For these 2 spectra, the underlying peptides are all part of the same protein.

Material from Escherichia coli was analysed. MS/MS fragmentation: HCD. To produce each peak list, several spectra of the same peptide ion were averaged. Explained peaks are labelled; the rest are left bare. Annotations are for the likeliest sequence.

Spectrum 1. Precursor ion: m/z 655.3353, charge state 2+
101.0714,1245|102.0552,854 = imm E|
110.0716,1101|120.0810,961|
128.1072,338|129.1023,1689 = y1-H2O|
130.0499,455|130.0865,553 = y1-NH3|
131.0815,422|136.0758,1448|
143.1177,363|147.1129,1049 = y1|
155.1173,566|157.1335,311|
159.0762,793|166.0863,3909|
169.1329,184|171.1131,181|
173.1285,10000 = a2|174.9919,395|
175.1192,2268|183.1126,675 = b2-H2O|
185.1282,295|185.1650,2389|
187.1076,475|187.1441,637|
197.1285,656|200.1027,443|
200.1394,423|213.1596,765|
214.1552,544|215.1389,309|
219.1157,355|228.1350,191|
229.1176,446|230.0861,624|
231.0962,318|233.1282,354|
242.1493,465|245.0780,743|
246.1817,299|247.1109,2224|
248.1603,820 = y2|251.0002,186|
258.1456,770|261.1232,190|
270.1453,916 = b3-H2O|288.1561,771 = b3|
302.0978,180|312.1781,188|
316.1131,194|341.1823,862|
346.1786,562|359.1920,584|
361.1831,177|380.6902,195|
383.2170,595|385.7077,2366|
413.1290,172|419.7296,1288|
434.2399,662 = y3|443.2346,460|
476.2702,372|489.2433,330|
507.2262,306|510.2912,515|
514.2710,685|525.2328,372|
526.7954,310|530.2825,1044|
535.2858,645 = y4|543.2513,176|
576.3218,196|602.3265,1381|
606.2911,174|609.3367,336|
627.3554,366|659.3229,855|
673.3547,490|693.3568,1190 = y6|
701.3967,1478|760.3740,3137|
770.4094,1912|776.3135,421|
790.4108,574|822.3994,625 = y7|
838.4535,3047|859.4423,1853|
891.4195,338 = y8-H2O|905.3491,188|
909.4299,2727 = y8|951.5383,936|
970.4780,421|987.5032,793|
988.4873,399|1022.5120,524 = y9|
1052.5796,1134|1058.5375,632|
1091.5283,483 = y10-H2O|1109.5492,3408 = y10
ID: TVSLSEGTTWTK
Est. probability: 99%

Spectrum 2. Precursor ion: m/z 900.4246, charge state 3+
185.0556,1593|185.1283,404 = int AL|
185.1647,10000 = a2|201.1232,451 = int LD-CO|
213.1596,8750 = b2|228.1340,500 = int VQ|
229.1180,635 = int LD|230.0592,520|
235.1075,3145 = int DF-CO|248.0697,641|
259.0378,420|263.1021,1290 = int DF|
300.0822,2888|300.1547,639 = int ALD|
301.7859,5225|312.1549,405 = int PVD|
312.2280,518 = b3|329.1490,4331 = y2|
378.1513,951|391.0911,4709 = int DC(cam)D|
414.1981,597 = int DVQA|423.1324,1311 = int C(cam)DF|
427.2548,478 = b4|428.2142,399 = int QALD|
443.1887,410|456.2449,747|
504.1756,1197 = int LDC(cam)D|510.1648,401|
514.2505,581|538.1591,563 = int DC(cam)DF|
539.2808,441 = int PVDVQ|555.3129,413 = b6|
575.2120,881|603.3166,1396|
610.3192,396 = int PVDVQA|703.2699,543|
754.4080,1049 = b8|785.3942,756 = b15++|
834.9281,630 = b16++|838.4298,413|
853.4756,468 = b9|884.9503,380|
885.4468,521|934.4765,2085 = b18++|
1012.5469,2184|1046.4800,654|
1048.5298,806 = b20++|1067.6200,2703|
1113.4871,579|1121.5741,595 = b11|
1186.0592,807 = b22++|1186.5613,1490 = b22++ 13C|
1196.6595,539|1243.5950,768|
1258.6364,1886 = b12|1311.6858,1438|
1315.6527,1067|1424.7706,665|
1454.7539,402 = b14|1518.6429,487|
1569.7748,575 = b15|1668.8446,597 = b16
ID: VLVDGAQAVMHHPVDVQALDC(cam)DFY
Est. probability: 99%

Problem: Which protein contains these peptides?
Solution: Cysteine desulfurase (sufS, P77444).

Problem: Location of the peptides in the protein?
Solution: VLVDGAQAVMHHPVDVQALDCDFY (197-220), TVSLSEGTTWTK (258-269).

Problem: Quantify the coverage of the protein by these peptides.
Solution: 36 of 406 residues covered (9%).